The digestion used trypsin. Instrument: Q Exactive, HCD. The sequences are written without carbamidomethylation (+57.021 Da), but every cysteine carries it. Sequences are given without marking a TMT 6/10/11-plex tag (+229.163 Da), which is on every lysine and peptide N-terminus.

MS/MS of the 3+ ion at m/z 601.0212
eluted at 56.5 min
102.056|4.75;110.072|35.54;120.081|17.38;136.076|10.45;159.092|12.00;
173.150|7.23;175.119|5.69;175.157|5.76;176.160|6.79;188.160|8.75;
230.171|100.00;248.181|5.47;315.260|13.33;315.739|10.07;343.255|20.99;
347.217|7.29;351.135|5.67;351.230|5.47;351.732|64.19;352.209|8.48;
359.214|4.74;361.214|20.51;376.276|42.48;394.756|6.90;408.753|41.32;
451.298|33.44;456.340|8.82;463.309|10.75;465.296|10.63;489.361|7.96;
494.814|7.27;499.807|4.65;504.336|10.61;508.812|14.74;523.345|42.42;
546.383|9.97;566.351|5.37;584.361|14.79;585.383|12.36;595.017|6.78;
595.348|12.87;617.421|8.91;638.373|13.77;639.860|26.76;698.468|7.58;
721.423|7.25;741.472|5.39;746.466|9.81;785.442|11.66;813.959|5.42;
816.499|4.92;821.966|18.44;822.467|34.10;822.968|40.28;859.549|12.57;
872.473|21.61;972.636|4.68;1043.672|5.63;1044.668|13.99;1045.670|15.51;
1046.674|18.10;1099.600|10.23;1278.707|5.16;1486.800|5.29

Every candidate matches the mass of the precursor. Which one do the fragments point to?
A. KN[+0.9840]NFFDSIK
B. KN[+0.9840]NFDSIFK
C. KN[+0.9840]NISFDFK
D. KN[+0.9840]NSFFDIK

Answer: C, KN[+0.9840]NISFDFK. Matched b and y ions per candidate: 6 for A, 8 for B, 13 for C and 6 for D.

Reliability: 98%
Explained peaks:
120.081 → imm(F)
230.171 → whole tag
351.732 → b_2++
376.276 → y_1
408.753 → b_3++
465.296 → b_4++
499.807 → b_5-H2O++
508.812 → b_5++
523.345 → y_2
595.017 → precursor-H2O+++
595.348 → precursor-NH3+++
638.373 → y_3
639.860 → b_7++
785.442 → y_4
816.499 → b_3
872.473 → y_5
1099.600 → y_7
1278.707 → b_7